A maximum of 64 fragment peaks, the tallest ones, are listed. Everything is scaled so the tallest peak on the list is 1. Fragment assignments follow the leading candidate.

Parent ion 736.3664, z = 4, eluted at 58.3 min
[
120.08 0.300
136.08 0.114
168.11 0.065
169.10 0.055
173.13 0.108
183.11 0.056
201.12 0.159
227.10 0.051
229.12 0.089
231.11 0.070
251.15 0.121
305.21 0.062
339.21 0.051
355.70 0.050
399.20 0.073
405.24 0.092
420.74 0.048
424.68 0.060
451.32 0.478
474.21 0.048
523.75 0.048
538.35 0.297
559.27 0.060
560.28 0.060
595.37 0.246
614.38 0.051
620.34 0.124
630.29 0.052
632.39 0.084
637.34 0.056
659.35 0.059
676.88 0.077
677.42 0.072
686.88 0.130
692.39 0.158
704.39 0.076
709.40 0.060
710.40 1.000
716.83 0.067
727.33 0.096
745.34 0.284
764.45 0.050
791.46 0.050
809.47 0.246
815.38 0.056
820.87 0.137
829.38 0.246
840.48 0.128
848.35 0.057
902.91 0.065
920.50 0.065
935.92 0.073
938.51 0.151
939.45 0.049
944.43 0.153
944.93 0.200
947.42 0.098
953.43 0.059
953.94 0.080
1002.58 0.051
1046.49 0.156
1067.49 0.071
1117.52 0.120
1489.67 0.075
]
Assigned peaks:
451.32	y1+ +K[+304.2071]
538.35	y2+ +S
595.37	y3+ +G
710.40	y4+ +D
355.70	y4++
809.47	y5+ +V
405.24	y5++
938.51	y6+ +E
251.15	b2+ +LH
848.35	b7+
424.68	b7++
947.42	b8+ +V
474.21	b8++
1046.49	b9+ +V
523.75	b9++
1117.52	b10+ +A
559.27	b10++
716.83	b13++ +SNN
1489.67	b14+ +G
745.34	b14++
829.38	b16++ +PA
902.91	b17++ +F
953.43	b18++ +T
1067.49	b20++ +VE
692.39	y4-H2O+
791.46	y5-H2O+
920.50	y6-H2O+
820.87	b16-NH3++
944.43	b18-H2O++
944.93	b18-NH3++
169.10	PA internal
173.13	TV-CO internal
183.11	TV-H2O internal
201.12	TV internal
229.12	VE internal
120.08	imm(F)
305.21	cleaved tag
953.94	b18++ M+1
Hits:
- LHDEDHTVVASNNGPAFTVEVDGSK[+304.2071] (confidence 0.99)
Modifications: a TMTpro tag on K25; Chemical formula: C120[13C]7H197N33[15N]2O45; Monoisotopic mass: 2941.4378 Da; Bond coverage: 16 of 24; Precursor neutral mass: 2941.436 Da

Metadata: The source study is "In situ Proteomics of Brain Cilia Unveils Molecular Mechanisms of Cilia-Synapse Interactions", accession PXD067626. The sample under study is from Mus musculus. Sample details: extract: streptavidin-enriched biotinylated proteins; fraction: fraction 3. Proteolysis was carried out with trypsin. Ions fragmented via HCD.